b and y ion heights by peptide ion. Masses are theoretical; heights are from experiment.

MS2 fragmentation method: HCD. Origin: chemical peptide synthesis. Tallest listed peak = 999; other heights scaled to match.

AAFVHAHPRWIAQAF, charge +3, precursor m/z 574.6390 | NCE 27
143.081 50 b2
166.086 669 y1
237.123 230 y2
290.150 60 b3
365.182 10 y3
367.690 20 b7(2+)
389.218 20 b4
494.267 30 b9(2+)
494.772 20 y8(2+)
526.277 60 b5
549.303 40 y5
587.307 70 b10(2+)
597.314 60 b6
598.820 50 y10(2+)
643.849 140 b11(2+)
667.349 60 y11(2+)
679.367 420 b12(2+)
716.883 50 y12(2+)
734.373 90 b7
735.382 50 y6
743.397 999 b13(2+)
778.915 559 b14(2+)
790.418 120 y13(2+)
825.936 30 y14(2+)
891.484 20 y7
988.536 30 y8
1357.728 10 b12

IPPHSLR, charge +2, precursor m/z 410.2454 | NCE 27
175.119 20 y1
211.144 110 b2
256.651 110 y4(2+)
305.177 180 y5(2+)
353.703 999 y6(2+)
375.235 30 y3
512.294 60 y4
609.347 689 y5
706.399 80 y6

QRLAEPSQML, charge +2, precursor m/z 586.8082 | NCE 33
132.102 458 y1
263.142 312 y2
348.195 83 b6(2+)
391.711 146 b7(2+)
469.288 146 b4
521.261 104 b9(2+)
598.331 999 b5
782.416 354 b7
910.474 791 b8
1041.515 166 b9

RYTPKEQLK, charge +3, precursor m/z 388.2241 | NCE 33
147.113 280 y1
260.197 160 y2
320.172 390 b2
323.687 10 b5(2+)
371.727 90 y6(2+)
388.208 250 b6(2+)
421.219 999 b3
452.238 110 b7(2+)
508.780 10 b8(2+)
517.298 280 y4
645.393 170 y5
646.367 180 b5
742.446 90 y6
775.410 90 b6
903.468 30 b7

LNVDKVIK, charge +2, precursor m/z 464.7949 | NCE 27
147.113 400 y1
228.134 949 b2
260.197 140 y2
327.203 90 b3
351.231 80 y6(2+)
359.265 90 y3
408.253 829 y7(2+)
442.230 30 b4
487.360 190 y4
570.325 40 b5
602.387 500 y5
669.393 250 b6
701.456 999 y6
782.477 190 b7
815.499 559 y7

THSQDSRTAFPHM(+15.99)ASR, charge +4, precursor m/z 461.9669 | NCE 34
175.119 224 y1
239.114 999 b2
262.151 121 y2
309.145 86 y5(2+)
326.146 69 b3
333.188 551 y3
357.671 276 y6(2+)
426.212 637 y11(3+)
431.205 52 y7(2+)
454.204 17 b4
455.881 34 b12(3+)
457.210 52 b8(2+)
480.223 482 y4
492.728 465 b9(2+)
507.241 69 y13(3+)
536.251 396 y14(3+)
566.263 586 b10(2+)
569.231 379 b5
581.938 34 y15(3+)
614.789 52 b11(2+)
617.282 172 y5
638.814 69 y11(2+)
696.328 121 y12(2+)
714.335 155 y6
760.357 17 y13(2+)
861.404 17 y7
984.449 52 b9
1131.518 52 b10

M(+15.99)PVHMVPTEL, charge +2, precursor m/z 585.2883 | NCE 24
132.102 170 y1
261.145 80 y2
356.169 20 b6(2+)
362.192 20 y3
404.696 30 b7(2+)
455.220 70 b8(2+)
459.245 549 y4
463.244 40 y8(2+)
481.223 20 b4
519.741 190 b9(2+)
612.263 80 b5
711.332 999 b6
808.384 30 b7
909.432 200 b8
925.481 60 y8
1038.475 250 b9

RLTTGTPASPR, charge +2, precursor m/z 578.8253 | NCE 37
175.119 395 y1
270.192 83 b2
272.172 500 y2
315.682 42 b6(2+)
359.204 208 y3
364.208 166 b7(2+)
371.240 42 b3
399.727 42 b8(2+)
430.241 42 y4
472.288 42 b4
527.294 708 y5
529.309 125 b5
628.341 83 y6
630.357 916 b6
685.363 375 y7
786.410 395 y8
798.447 541 b8
885.479 999 b9
887.458 978 y9
982.532 125 b10
1000.542 937 y10

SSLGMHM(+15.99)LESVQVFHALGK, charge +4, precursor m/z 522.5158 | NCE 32
147.113 266 y1
159.113 155 y3(2+)
175.071 843 b2
204.134 422 y2
263.161 133 y5(2+)
317.218 178 y3
336.695 155 y6(2+)
386.229 200 y7(2+)
388.255 355 y4
437.202 89 b8(2+)
450.259 222 y8(2+)
499.793 67 y9(2+)
501.723 67 b9(2+)
525.314 555 y5
537.949 289 y14(3+)
543.309 200 y10(2+)
581.629 111 y15(3+)
600.636 621 y16(3+)
607.830 111 y11(2+)
613.276 44 b6
638.331 355 y17(3+)
664.372 111 y12(2+)
667.341 111 y18(3+)
672.383 999 y6
737.890 89 y13(2+)
771.451 799 y7
806.419 111 y14(2+)
873.396 44 b8
899.510 533 y8
998.578 67 y9
1002.438 44 b9
1085.610 89 y10
1214.653 44 y11